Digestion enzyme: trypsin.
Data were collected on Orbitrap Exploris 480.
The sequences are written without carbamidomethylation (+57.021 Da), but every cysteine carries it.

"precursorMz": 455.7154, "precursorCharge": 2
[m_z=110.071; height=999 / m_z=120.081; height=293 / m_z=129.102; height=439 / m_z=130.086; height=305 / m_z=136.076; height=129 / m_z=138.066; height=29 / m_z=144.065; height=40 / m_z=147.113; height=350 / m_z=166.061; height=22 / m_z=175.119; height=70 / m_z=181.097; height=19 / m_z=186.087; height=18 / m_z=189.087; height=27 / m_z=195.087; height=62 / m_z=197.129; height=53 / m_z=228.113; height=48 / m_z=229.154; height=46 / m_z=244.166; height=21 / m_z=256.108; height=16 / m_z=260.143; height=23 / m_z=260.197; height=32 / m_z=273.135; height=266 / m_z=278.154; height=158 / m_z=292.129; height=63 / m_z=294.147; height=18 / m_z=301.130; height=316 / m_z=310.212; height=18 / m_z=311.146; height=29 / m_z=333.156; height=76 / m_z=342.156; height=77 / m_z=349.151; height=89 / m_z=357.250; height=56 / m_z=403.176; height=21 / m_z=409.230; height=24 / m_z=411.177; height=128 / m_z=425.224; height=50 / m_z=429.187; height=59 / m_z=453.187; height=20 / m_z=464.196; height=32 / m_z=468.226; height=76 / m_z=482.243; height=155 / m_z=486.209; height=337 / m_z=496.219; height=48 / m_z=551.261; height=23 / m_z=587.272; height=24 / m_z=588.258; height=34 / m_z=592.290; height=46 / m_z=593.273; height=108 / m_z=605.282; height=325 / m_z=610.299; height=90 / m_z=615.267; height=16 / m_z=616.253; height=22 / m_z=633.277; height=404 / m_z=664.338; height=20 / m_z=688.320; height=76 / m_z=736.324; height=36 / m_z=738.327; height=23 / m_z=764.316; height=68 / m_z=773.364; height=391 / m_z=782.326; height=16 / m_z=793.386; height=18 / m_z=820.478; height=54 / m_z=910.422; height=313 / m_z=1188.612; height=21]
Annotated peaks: 147.113 y1 +K; 278.154 y2 +M; 425.224 y3 +F; 482.243 y4 +G; 610.299 y5 +Q; 773.364 y6 +Y; 301.130 b2 +HY; 429.187 b3 +Q; 486.209 b4 +G; 633.277 b5 +F; 764.316 b6 +M; 129.102 y1-H2O; 130.086 y1-NH3; 260.143 y2-H2O; 593.273 y5-NH3; 411.177 b3-H2O; 615.267 b5-H2O; 616.253 b5-NH3; 273.135 a2; 605.282 a5; 736.324 a6; 910.422 precursor; 186.087 int(QG); 292.129 int(YQ); 333.156 int(QGF); 349.151 int(YQG); 464.196 int(QGFM); 496.219 int(YQGF); 110.071 imm H; 120.081 imm F; 136.076 imm Y
Rank 1: HYQGFMK, 99%
Modifications: none; Molecular formula: C42H59N11O10S; Theoretical neutral mass: 909.4167 Da; Explained intensity: 84%; Bonds covered: 6 of 6